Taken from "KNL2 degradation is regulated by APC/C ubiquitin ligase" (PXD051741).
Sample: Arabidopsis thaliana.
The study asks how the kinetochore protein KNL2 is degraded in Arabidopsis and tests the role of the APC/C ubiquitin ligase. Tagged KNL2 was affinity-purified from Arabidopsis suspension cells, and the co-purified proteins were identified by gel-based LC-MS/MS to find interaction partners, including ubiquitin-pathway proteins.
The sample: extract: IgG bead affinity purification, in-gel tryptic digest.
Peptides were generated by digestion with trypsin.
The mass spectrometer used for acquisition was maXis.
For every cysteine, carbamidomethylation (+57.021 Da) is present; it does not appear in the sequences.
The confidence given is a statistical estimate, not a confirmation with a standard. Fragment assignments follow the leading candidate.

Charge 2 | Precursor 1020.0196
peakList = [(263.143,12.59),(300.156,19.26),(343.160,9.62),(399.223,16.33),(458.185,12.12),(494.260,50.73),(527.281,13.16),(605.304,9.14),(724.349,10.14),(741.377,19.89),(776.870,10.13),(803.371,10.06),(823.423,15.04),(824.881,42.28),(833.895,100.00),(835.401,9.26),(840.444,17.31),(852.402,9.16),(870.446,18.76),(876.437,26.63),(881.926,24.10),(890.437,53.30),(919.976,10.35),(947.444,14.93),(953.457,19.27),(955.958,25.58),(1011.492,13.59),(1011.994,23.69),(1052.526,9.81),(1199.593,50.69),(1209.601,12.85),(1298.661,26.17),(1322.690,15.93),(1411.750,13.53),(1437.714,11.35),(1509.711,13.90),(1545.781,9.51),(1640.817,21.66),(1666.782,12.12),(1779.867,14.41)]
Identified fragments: 494.260: y4, 852.402: y8, 953.457: y9, 1052.526: y10, 1199.593: y11, 1298.661: y12, 1411.750: y13, 1640.817: y15, 870.446: y16^2, 919.976: y17^2, 300.156: b3, 399.223: b4, 741.377: b7, 840.444: b8, 1545.781: b15, 724.349: b7-NH3, 823.423: b8-NH3, 343.160: internal N(deam)NL
Plausible peptides: {"AEVVN(deam)NLVFVTSEAAPYSK": 0.75, "AEVVNN(deam)LVFVTSEAAPYSK": 0.25}
Neutral mass: 2038.025 Da